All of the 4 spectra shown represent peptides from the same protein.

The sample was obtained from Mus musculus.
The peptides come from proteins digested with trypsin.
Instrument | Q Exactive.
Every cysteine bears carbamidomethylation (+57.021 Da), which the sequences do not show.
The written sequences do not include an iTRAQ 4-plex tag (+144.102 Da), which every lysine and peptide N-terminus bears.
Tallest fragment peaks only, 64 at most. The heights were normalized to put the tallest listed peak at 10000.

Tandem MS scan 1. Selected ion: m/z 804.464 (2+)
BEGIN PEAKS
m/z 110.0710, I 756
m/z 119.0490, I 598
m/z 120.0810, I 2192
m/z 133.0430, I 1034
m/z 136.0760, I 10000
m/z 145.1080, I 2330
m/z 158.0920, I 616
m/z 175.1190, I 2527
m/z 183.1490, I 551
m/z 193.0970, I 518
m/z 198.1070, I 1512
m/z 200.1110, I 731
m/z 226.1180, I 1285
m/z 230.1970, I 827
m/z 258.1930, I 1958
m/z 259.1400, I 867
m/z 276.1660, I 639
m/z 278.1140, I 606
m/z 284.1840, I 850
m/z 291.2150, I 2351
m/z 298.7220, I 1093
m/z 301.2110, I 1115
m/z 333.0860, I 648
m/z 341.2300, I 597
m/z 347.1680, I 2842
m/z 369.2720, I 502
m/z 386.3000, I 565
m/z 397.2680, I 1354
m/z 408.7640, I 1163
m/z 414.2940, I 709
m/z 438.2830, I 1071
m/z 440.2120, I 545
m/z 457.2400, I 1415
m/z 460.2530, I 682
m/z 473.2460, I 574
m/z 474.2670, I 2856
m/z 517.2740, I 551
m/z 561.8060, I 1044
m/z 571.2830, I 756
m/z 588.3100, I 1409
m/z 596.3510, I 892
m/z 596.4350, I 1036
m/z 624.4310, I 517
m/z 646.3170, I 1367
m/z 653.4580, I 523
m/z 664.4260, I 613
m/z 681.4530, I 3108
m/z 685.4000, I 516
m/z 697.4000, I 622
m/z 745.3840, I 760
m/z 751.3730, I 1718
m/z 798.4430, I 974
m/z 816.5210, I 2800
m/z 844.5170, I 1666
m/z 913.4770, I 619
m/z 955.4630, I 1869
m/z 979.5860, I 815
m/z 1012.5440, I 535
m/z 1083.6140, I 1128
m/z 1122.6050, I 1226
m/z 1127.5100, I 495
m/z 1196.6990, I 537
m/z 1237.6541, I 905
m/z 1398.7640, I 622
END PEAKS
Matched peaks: 120.08 = imm. F, 145.11 = whole tag, 230.20 = a1, 258.19 = b1, 291.22 = y1, 438.28 = y2, 440.21 = int. PQVD, 457.24 = y7++, 596.35 = y4, 697.40 = y5, 798.44 = y6, 913.48 = y7, 1012.54 = y8, 1237.65 = y10
Best candidate: LLPQVDTTGTFK, 99%

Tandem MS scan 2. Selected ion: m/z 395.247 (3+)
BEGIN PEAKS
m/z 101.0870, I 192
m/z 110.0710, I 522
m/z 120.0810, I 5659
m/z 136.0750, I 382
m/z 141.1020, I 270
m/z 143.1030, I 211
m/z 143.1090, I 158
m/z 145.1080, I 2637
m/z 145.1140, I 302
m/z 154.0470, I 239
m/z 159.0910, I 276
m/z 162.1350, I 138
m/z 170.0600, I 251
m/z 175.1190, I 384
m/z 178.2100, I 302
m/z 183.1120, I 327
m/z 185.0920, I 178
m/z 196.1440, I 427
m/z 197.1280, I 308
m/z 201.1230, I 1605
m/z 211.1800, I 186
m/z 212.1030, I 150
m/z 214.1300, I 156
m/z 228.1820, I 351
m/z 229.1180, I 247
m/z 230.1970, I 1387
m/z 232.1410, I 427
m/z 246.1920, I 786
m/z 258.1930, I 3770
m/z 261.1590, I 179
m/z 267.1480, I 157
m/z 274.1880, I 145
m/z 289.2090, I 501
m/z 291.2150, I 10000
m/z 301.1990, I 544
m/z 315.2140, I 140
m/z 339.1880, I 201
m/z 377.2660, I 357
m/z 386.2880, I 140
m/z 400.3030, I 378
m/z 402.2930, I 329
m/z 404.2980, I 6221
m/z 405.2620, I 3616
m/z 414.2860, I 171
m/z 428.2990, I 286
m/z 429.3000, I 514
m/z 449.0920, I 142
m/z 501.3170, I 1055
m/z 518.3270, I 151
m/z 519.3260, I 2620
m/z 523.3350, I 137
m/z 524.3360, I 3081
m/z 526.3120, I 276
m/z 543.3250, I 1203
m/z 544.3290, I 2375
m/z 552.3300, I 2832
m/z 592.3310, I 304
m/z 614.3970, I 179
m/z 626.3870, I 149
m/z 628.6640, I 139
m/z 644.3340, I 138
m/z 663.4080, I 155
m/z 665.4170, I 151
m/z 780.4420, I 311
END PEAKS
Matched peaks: 120.08 = imm. F, 145.11 = whole tag, 201.12 = int. LD-CO, 229.12 = int. LD, 230.20 = a1, 258.19 = b1, 261.16 = int. FL, 274.19 = y1-NH3, 291.22 = y1, 377.27 = a2, 386.29 = y2-H2O, 404.30 = y2, 405.26 = b2, 501.32 = y3-H2O, 519.33 = y3, 524.34 = a3, 552.33 = b3, 614.40 = y4-H2O, 665.42 = b4, 780.44 = b5
Best candidate: LFFLDLK, 99%

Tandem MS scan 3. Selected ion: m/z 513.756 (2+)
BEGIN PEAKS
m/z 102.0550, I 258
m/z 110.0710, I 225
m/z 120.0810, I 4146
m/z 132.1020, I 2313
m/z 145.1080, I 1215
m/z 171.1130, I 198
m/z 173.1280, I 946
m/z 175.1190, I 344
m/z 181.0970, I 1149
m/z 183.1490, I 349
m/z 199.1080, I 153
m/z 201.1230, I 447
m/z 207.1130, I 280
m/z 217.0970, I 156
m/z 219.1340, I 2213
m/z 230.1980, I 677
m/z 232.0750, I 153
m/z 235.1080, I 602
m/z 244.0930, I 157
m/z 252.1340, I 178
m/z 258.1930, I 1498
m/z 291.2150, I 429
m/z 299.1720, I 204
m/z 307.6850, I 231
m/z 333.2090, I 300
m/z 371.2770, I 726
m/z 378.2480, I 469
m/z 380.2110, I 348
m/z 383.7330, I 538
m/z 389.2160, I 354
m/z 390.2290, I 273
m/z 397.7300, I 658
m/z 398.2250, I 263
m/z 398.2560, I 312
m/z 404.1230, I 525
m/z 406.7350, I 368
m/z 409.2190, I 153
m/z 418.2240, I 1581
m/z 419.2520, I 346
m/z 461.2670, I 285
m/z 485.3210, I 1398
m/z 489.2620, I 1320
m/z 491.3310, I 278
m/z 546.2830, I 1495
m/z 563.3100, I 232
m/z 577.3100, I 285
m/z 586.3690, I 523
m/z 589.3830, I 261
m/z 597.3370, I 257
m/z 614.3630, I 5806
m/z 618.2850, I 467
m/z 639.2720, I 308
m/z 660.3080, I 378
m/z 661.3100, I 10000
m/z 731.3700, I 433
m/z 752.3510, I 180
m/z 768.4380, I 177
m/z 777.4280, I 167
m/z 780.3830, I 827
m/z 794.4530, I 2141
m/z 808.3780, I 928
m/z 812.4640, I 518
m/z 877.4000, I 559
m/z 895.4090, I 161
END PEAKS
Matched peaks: 120.08 = imm. F, 132.10 = y1, 145.11 = whole tag, 201.12 = y2-H2O, 207.11 = int. FS-CO, 217.10 = int. FS-H2O, 219.13 = y2, 230.20 = a1, 232.08 = int. CA, 235.11 = int. FS, 244.09 = int. AGD, 258.19 = b1, 390.23 = a2, 404.12 = int. CAGD, 418.22 = b2, 461.27 = a3, 489.26 = b3, 546.28 = b4, 661.31 = b5, 780.38 = a6, 808.38 = b6, 877.40 = b7-H2O, 895.41 = b7
Best candidate: ICAGDFSL, 99%

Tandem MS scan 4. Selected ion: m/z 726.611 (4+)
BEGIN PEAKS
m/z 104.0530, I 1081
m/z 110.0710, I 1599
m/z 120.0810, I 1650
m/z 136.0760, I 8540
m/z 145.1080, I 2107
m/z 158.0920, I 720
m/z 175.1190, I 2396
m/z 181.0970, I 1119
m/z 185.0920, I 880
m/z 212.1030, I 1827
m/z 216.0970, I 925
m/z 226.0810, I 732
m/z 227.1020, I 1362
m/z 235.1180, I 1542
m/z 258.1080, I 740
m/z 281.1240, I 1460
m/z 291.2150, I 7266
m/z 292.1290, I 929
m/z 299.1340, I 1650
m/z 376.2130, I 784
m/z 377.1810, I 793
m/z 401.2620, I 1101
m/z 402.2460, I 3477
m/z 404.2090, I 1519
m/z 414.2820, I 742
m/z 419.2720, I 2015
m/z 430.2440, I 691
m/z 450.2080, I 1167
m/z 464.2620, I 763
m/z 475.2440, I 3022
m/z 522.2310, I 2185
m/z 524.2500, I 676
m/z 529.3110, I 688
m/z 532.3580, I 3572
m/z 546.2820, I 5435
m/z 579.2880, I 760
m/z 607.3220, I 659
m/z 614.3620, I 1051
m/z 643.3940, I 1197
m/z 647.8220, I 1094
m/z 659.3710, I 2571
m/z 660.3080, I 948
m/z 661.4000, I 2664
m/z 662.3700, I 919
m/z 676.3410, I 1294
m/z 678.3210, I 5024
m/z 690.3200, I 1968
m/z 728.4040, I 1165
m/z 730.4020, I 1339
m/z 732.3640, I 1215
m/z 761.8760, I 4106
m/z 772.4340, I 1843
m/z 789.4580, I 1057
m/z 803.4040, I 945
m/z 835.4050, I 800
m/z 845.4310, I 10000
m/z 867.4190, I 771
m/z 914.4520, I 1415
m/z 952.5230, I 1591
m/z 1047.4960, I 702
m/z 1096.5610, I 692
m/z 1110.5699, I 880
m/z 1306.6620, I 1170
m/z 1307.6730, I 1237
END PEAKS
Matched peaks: 104.05 = imm. M, 110.07 = imm. H, 136.08 = imm. Y, 145.11 = whole tag, 212.10 = int. PN, 216.10 = int. SQ, 235.12 = int. PH, 258.11 = int. QE, 281.12 = int. PNS-H2O, 291.22 = y1, 292.13 = int. YQ, 299.13 = int. PNS, 376.21 = a3, 401.26 = y2-H2O, 402.25 = y2-NH3, 404.21 = b3, 419.27 = y2, 450.21 = int. PHSQ, 475.24 = b4, 532.36 = y3, 546.28 = b5, 643.39 = y4-H2O, 647.82 = b12++, 659.37 = b6, 661.40 = y4, 678.32 = int. PHSQLD, 730.40 = b7, 761.88 = b14++, 772.43 = y5-NH3, 789.46 = y5, 845.43 = b8, 867.42 = b16++, 952.52 = y6
Best candidate: AGMAAIADPHSQLDPNSMYQELQK, 99%

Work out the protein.
Long-chain fatty acid transport protein 1 (Slc27a1, Q60714).

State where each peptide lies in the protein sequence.
AGMAAIADPHSQLDPNSMYQELQK (551-574), LLPQVDTTGTFK (587-598), LFFLDLK (618-624), ICAGDFSL (639-646).

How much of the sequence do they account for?
Out of 646 residues, 51; that is 8%.